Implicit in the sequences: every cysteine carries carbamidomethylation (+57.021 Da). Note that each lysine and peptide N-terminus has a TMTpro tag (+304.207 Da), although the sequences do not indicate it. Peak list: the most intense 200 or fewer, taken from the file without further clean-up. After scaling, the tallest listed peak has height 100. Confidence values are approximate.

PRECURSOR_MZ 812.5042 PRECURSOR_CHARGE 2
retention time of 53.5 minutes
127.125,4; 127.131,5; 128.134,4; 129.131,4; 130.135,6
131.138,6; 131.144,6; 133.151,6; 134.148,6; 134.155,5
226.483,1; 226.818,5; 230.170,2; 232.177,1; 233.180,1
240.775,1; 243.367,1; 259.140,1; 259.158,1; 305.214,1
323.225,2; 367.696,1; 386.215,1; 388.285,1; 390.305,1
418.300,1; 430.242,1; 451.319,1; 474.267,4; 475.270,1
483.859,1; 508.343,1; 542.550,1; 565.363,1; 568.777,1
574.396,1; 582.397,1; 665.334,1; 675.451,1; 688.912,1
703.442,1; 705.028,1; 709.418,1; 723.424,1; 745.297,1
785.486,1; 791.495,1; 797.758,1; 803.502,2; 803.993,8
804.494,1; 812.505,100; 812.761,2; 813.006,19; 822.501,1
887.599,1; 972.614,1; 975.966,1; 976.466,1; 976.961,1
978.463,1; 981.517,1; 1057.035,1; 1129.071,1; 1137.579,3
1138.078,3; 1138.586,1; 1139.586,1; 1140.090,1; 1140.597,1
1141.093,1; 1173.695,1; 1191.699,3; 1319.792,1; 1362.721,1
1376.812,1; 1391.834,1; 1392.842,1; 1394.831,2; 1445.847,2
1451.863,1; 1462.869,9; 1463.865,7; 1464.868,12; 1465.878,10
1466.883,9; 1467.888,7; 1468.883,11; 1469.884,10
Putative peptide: IREVIGSGGK, probability 99%
Modifications: only the fixed ones
Chemical formula: C59[13C]14H128N16[15N]4O20
Calculated mass: 1622.9965 Da
Cleavages seen: 9 of 9
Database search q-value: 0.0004
Protein: Polyribonucleotide nucleotidyltransferase (pnp, Q6MMS2)
Position in protein: 568-577
Observed mass: 1622.994 Da
Residues the ladder does not order: none
Assigned peaks: 127.13 reporter ion, 127.13 reporter ion, 128.13 reporter ion, 129.13 reporter ion, 130.14 reporter ion, 131.14 reporter ion, 131.14 reporter ion, 133.15 reporter ion, 134.15 reporter ion, 134.16 reporter ion, 305.21 whole tag, 390.31 a1, 418.30 b1, 451.32 y1, 508.34 y2, 565.36 y3, 574.40 b2, 675.45 a3, 703.44 b3, 709.42 y5, 785.49 b4-NH3, 803.50 parent-H2O^2+, 803.99 parent-NH3^2+, 804.49 parent-NH3^2+ isotope, 812.51 parent^2+, 813.01 parent^2+ isotope, 822.50 y6, 972.61 b6, 1173.70 b9

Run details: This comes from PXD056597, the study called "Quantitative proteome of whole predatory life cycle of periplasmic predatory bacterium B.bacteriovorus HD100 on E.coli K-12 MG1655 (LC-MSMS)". The sample originates from Bdellovibrio bacteriovorus HD100. The sample: strain: HD100 and K-12 MG1655; material: cell pellet; genotype: wild type; medium: Ca/HEPES buffer. The proteins underwent trypsin digestion. Spectrometer: Orbitrap Fusion Lumos.